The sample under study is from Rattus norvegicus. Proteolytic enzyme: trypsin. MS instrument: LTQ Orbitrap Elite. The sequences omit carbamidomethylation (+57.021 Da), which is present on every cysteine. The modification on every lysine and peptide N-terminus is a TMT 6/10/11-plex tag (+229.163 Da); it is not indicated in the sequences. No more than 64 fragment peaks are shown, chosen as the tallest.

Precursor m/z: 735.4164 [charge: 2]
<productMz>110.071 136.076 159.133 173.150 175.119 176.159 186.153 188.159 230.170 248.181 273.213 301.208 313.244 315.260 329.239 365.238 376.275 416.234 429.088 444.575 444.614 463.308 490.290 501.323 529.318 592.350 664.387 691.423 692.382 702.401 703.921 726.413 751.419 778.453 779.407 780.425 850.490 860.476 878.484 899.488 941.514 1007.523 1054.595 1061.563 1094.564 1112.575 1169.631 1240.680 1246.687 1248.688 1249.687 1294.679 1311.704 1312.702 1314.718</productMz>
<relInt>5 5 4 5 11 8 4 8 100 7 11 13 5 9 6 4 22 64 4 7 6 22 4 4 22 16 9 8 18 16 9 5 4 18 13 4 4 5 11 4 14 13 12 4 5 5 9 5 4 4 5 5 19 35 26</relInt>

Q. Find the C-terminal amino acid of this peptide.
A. Lysine [K].

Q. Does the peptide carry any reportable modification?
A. Nope.

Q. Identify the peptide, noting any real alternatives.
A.
1. ADLYSVESK, 0.99

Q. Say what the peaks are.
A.
376.275 → y1
463.308 → y2
592.350 → y3
691.423 → y4
778.453 → y5
941.514 → y6
1054.595 → y7
1169.631 → y8
301.208 → b1
416.234 → b2
529.318 → b3
692.382 → b4
779.407 → b5
878.484 → b6
1007.523 → b7
1094.564 → b8
860.476 → b6-H2O
273.213 → a1
501.323 → a3
664.387 → a4
751.419 → a5
850.490 → a6
726.413 → parent-H2O++
136.076 → Imm-Y
230.170 → intact tag